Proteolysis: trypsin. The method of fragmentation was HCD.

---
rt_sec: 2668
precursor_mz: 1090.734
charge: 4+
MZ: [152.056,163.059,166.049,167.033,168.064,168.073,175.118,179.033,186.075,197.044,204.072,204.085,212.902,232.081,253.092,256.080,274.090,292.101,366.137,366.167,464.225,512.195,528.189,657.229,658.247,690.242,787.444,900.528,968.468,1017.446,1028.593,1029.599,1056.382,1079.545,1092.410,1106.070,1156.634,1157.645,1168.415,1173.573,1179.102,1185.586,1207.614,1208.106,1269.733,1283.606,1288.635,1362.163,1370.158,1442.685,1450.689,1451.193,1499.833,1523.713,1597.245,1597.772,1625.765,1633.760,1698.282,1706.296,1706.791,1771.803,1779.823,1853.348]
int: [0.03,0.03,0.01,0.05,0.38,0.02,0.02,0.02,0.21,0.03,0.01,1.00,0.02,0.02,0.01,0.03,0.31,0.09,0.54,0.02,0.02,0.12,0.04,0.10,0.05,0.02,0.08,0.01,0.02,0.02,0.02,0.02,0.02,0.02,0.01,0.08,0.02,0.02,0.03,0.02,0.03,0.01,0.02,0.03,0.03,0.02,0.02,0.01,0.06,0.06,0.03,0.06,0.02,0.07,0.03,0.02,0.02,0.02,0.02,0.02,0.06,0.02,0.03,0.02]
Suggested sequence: DHN[+2350.8304]ATSILQQLPLLSAMR as its M+1 isotope, 0.90
Chemical formula: C176H292N32O92S | Matched intensity: 77% | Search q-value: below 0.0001 | Measured neutral mass: 4358.907 Da (M+1 peak) | Order not shown by the fragments: D1-H2, N3-I7, P12-L14, S15-M17
Annotated peaks:
  204.085 HexNAc oxonium
  366.137 HexHexNAc oxonium
  168.064 HexNAc-2H2O oxonium
  274.090 NeuAc-H2O oxonium
  186.075 HexNAc-H2O oxonium
  512.195 HexHexNAcFuc oxonium
  657.229 HexHexNAcNeuAc oxonium
  292.101 NeuAc oxonium
  1106.070 Y1²⁺
  787.444 y7
  1451.193 Y5²⁺ iso1
  528.189 Hex2HexNAc oxonium
  1179.102 Y1+Fuc²⁺
  1208.106 Y2²⁺ iso1
  1450.689 Y5²⁺
  1269.733 y11
  1288.635 Y3²⁺
  1157.645 y10 iso1
  464.225 y4
  175.118 y1
  1156.634 y10
  1029.599 y9 iso1
  1207.614 Y2²⁺
  1028.593 y9
  253.092 b2
  900.528 y8